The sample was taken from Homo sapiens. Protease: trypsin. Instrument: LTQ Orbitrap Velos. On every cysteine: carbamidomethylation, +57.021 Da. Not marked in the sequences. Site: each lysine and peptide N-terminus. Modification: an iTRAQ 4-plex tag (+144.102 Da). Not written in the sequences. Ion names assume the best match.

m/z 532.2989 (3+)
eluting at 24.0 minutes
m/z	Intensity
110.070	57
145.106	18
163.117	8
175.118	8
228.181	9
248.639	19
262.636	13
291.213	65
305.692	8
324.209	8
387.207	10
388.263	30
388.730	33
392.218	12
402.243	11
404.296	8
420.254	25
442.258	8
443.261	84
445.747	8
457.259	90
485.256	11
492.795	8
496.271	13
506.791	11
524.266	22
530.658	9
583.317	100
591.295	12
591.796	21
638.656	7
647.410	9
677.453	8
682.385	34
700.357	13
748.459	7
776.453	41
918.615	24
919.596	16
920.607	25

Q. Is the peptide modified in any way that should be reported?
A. No reportable modification.

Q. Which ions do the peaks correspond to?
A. [(291.213, "y1"), (420.254, "y2"), (583.317, "y3"), (682.385, "y4"), (647.410, "b3"), (324.209, "b3^2"), (776.453, "b4"), (388.730, "b4^2"), (457.259, "b5^2"), (506.791, "b6^2"), (402.243, "y2-18"), (748.459, "a4"), (110.070, "imm(H)"), (145.106, "cleaved tag")]

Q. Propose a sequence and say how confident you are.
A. KVMEHVYEK 99%